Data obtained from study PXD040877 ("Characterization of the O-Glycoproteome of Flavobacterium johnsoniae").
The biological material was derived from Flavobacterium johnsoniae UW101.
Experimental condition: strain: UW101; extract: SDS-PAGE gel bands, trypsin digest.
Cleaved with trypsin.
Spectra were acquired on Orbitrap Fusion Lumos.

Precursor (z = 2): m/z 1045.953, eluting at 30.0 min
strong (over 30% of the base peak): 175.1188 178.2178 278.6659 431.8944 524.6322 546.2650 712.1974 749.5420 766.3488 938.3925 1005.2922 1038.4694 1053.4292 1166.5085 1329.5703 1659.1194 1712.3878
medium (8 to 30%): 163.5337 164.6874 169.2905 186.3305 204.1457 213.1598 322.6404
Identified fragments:
m/z 175.1188: y1
m/z 546.2650: y5
m/z 938.3925: y8
m/z 1038.4694: b8
m/z 1053.4292: y9
m/z 1166.5085: y10
m/z 1329.5703: y11
Match: KEM[Oxidation]DELYLDYNDANADR
Probability correct: 90%
Chemical formula: C87H131N23O35S
Calculated mass: 2089.8899 Da
Cleavages seen: 6 of 16
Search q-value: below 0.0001
From protein: Probable ATP-binding protein YbiT (Fjoh_4550, A5FB71)
Residues: 97-113
Protein's organism: Flavobacterium johnsoniae